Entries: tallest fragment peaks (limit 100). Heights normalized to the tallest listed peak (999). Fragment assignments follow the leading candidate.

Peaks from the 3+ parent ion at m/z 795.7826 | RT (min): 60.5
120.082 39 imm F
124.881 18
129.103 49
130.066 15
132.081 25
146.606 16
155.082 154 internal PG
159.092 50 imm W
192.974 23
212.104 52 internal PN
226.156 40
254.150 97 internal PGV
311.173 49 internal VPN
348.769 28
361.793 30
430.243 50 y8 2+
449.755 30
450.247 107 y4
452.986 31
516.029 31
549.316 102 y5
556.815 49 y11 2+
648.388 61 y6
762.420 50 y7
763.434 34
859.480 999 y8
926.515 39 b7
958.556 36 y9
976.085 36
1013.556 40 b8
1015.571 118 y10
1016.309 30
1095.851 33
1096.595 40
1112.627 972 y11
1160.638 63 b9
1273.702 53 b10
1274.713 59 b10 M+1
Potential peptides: {"LLKWWAQSFLPGVPNVVAGFR": "99%"}
Chemical formula: C117H173N29O25 | Monoisotopic mass: 2384.3157 Da | Precursor error: +4.3 ppm | Bond coverage: 11 of 20 | Protein: Decapping and exoribonuclease protein (DXO, O77932) | Taxon: Homo sapiens | Observed mass: 2384.326 Da | Residues the ladder does not order: L1-Q7, A18-R21

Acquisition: The sample was sourced from Homo sapiens. The digesting enzyme was trypsin. Fragmentation was carried out by HCD.